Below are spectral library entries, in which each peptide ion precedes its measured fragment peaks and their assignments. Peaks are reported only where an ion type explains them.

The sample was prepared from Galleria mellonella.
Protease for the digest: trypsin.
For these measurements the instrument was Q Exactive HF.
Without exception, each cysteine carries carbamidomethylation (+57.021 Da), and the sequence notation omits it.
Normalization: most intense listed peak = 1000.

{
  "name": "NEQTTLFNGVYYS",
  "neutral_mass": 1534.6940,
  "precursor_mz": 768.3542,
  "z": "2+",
  "msms": [
  {"mz": 216.098, "intensity": 218, "ion": "a(2)"},
  {"mz": 226.083, "intensity": 83, "ion": "b(2)-H2O"},
  {"mz": 244.093, "intensity": 226, "ion": "b(2)"},
  {"mz": 251.103, "intensity": 157, "ion": "y(2)-H2O"},
  {"mz": 262.119, "intensity": 139, "ion": "FN internal"},
  {"mz": 269.114, "intensity": 776, "ion": "y(2)"},
  {"mz": 271.141, "intensity": 258, "ion": "NGV internal"},
  {"mz": 299.140, "intensity": 1000, "ion": "YY-CO internal"},
  {"mz": 319.141, "intensity": 151, "ion": "FNG internal"},
  {"mz": 320.159, "intensity": 91, "ion": "GVY internal"},
  {"mz": 327.135, "intensity": 385, "ion": "YY internal"},
  {"mz": 372.153, "intensity": 365, "ion": "b(3)"},
  {"mz": 414.167, "intensity": 169, "ion": "y(3)-H2O"},
  {"mz": 432.178, "intensity": 86, "ion": "y(3)"},
  {"mz": 455.191, "intensity": 89, "ion": "b(4)-H2O"},
  {"mz": 473.201, "intensity": 149, "ion": "b(4)"},
  {"mz": 556.238, "intensity": 250, "ion": "b(5)-H2O"},
  {"mz": 669.322, "intensity": 200, "ion": "b(6)-H2O"},
  {"mz": 687.332, "intensity": 197, "ion": "b(6)"},
  {"mz": 817.381, "intensity": 114, "ion": "b(7)-NH3"},
  {"mz": 834.402, "intensity": 130, "ion": "b(7)"},
  {"mz": 988.445, "intensity": 162, "ion": "b(9)-NH3"},
  {"mz": 1005.465, "intensity": 355, "ion": "b(9)"},
  {"mz": 1086.519, "intensity": 102, "ion": "b(10)-H2O"},
  {"mz": 1087.511, "intensity": 128, "ion": "b(10)-NH3"}
]
}
Conf.: 99%

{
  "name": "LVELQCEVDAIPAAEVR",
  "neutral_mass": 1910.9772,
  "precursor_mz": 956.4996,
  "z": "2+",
  "msms": [
  {"mz": 213.160, "intensity": 227, "ion": "b(2)"},
  {"mz": 229.118, "intensity": 47, "ion": "VE internal"},
  {"mz": 240.136, "intensity": 35, "ion": "PAA internal"},
  {"mz": 242.151, "intensity": 56, "ion": "LQ internal"},
  {"mz": 274.189, "intensity": 114, "ion": "y(2)"},
  {"mz": 342.204, "intensity": 298, "ion": "b(3)"},
  {"mz": 353.183, "intensity": 48, "ion": "ELQ-H2O internal"},
  {"mz": 371.193, "intensity": 64, "ion": "ELQ internal"},
  {"mz": 389.149, "intensity": 34, "ion": "CEV internal"},
  {"mz": 403.228, "intensity": 34, "ion": "y(3)"},
  {"mz": 455.290, "intensity": 49, "ion": "b(4)"},
  {"mz": 583.351, "intensity": 42, "ion": "b(5)"},
  {"mz": 625.330, "intensity": 63, "ion": "y(6)-NH3"},
  {"mz": 642.358, "intensity": 1000, "ion": "y(6)"},
  {"mz": 755.447, "intensity": 126, "ion": "y(7)"},
  {"mz": 826.480, "intensity": 285, "ion": "y(8)"},
  {"mz": 941.512, "intensity": 340, "ion": "y(9)"},
  {"mz": 1040.578, "intensity": 213, "ion": "y(10)"},
  {"mz": 1169.621, "intensity": 217, "ion": "y(11)"},
  {"mz": 1312.624, "intensity": 32, "ion": "y(12)-NH3"},
  {"mz": 1329.650, "intensity": 354, "ion": "y(12)"},
  {"mz": 1439.690, "intensity": 31, "ion": "y(13)-H2O"},
  {"mz": 1440.683, "intensity": 110, "ion": "y(13)-NH3"},
  {"mz": 1457.706, "intensity": 126, "ion": "y(13)"},
  {"mz": 1458.716, "intensity": 130, "ion": "y(13) M+1"},
  {"mz": 1570.785, "intensity": 46, "ion": "y(14)"}
]
}
Conf.: 99%

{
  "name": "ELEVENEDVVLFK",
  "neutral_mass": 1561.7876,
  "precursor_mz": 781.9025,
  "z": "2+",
  "msms": [
  {"mz": 201.124, "intensity": 380, "ion": "EV-CO internal"},
  {"mz": 215.140, "intensity": 1000, "ion": "a(2)"},
  {"mz": 216.099, "intensity": 105, "ion": "EN-CO internal"},
  {"mz": 225.124, "intensity": 422, "ion": "b(2)-H2O"},
  {"mz": 229.119, "intensity": 265, "ion": "EV internal"},
  {"mz": 243.134, "intensity": 458, "ion": "b(2)"},
  {"mz": 244.094, "intensity": 132, "ion": "EN internal"},
  {"mz": 294.182, "intensity": 385, "ion": "y(2)"},
  {"mz": 354.167, "intensity": 426, "ion": "b(3)-H2O"},
  {"mz": 359.121, "intensity": 122, "ion": "NED internal"},
  {"mz": 372.178, "intensity": 343, "ion": "b(3)"},
  {"mz": 407.269, "intensity": 402, "ion": "y(3)"},
  {"mz": 458.189, "intensity": 161, "ion": "NEDV internal"},
  {"mz": 506.335, "intensity": 343, "ion": "y(4)"},
  {"mz": 605.404, "intensity": 166, "ion": "y(5)"},
  {"mz": 849.476, "intensity": 159, "ion": "y(7)"},
  {"mz": 963.518, "intensity": 432, "ion": "y(8)"},
  {"mz": 1074.545, "intensity": 107, "ion": "y(9)-H2O"},
  {"mz": 1075.544, "intensity": 123, "ion": "y(9)-NH3"},
  {"mz": 1092.561, "intensity": 634, "ion": "y(9)"},
  {"mz": 1191.631, "intensity": 299, "ion": "y(10)"},
  {"mz": 1320.670, "intensity": 187, "ion": "y(11)"}
]
}
Conf.: 99%

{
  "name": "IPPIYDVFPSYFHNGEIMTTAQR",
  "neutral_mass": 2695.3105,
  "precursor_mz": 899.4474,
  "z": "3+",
  "msms": [
  {"mz": 211.145, "intensity": 602, "ion": "b(2)"},
  {"mz": 308.199, "intensity": 213, "ion": "b(3)"},
  {"mz": 374.211, "intensity": 136, "ion": "y(3)"},
  {"mz": 378.167, "intensity": 148, "ion": "YDV internal"},
  {"mz": 489.236, "intensity": 466, "ion": "PIYD internal"},
  {"mz": 576.307, "intensity": 163, "ion": "y(5)"},
  {"mz": 586.288, "intensity": 247, "ion": "PPIYD internal"},
  {"mz": 588.303, "intensity": 232, "ion": "PIYDV internal"},
  {"mz": 620.791, "intensity": 148, "ion": "y(11)-NH3++"},
  {"mz": 629.304, "intensity": 275, "ion": "y(11)++"},
  {"mz": 707.351, "intensity": 302, "ion": "y(6)"},
  {"mz": 820.434, "intensity": 220, "ion": "y(7)"},
  {"mz": 861.756, "intensity": 510, "ion": "y(22)+++"},
  {"mz": 862.085, "intensity": 1000, "ion": "y(22)+++ M+1"},
  {"mz": 876.418, "intensity": 469, "ion": "y(15)++"},
  {"mz": 949.482, "intensity": 153, "ion": "y(8)"},
  {"mz": 949.950, "intensity": 261, "ion": "y(16)++"},
  {"mz": 950.454, "intensity": 339, "ion": "y(16)++ M+1"},
  {"mz": 1006.503, "intensity": 419, "ion": "y(9)"},
  {"mz": 1103.528, "intensity": 138, "ion": "y(10)-NH3"},
  {"mz": 1120.547, "intensity": 718, "ion": "y(10)"},
  {"mz": 1138.535, "intensity": 218, "ion": "y(19)++"},
  {"mz": 1243.616, "intensity": 293, "ion": "y(21)++"},
  {"mz": 1257.610, "intensity": 323, "ion": "y(11)"},
  {"mz": 1404.654, "intensity": 266, "ion": "y(12)"},
  {"mz": 1751.817, "intensity": 524, "ion": "y(15)"},
  {"mz": 1752.829, "intensity": 647, "ion": "y(15) M+1"},
  {"mz": 1898.863, "intensity": 132, "ion": "y(16)"}
]
}
Conf.: 99%

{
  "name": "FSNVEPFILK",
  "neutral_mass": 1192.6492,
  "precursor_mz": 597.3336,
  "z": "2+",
  "msms": [
  {"mz": 207.113, "intensity": 461, "ion": "a(2)"},
  {"mz": 235.107, "intensity": 164, "ion": "b(2)"},
  {"mz": 260.198, "intensity": 232, "ion": "y(2)"},
  {"mz": 343.162, "intensity": 303, "ion": "NVE internal"},
  {"mz": 349.152, "intensity": 141, "ion": "b(3)"},
  {"mz": 358.213, "intensity": 499, "ion": "PFI internal"},
  {"mz": 373.282, "intensity": 178, "ion": "y(3)"},
  {"mz": 471.298, "intensity": 125, "ion": "PFIL internal"},
  {"mz": 617.403, "intensity": 1000, "ion": "y(5)"},
  {"mz": 728.437, "intensity": 292, "ion": "y(6)-H2O"},
  {"mz": 746.447, "intensity": 309, "ion": "y(6)"},
  {"mz": 845.518, "intensity": 195, "ion": "y(7)"},
  {"mz": 959.559, "intensity": 222, "ion": "y(8)"},
  {"mz": 1029.534, "intensity": 118, "ion": "b(9)-H2O"},
  {"mz": 1046.592, "intensity": 200, "ion": "y(9)"}
]
}
Conf.: 99%

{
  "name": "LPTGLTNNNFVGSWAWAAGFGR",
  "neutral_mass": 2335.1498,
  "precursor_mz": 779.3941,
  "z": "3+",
  "msms": [
  {"mz": 211.145, "intensity": 385, "ion": "b(2)"},
  {"mz": 232.141, "intensity": 82, "ion": "y(2)"},
  {"mz": 258.125, "intensity": 91, "ion": "WA internal"},
  {"mz": 436.231, "intensity": 376, "ion": "y(4)"},
  {"mz": 482.299, "intensity": 127, "ion": "b(5)"},
  {"mz": 507.269, "intensity": 515, "ion": "y(5)"},
  {"mz": 578.306, "intensity": 692, "ion": "y(6)"},
  {"mz": 764.386, "intensity": 1000, "ion": "y(7)"},
  {"mz": 811.432, "intensity": 188, "ion": "b(8)"},
  {"mz": 835.422, "intensity": 700, "ion": "y(8)"},
  {"mz": 908.452, "intensity": 119, "ion": "b(9)-NH3"},
  {"mz": 925.477, "intensity": 391, "ion": "b(9)"},
  {"mz": 1021.501, "intensity": 188, "ion": "y(9)"},
  {"mz": 1055.519, "intensity": 154, "ion": "b(10)-NH3"},
  {"mz": 1072.547, "intensity": 227, "ion": "b(10)"},
  {"mz": 1108.538, "intensity": 105, "ion": "y(10)"},
  {"mz": 1165.556, "intensity": 635, "ion": "y(11)"},
  {"mz": 1171.615, "intensity": 117, "ion": "b(11)"},
  {"mz": 1264.621, "intensity": 154, "ion": "y(12)"},
  {"mz": 1297.661, "intensity": 192, "ion": "b(13)-H2O"}
]
}
Conf.: 98%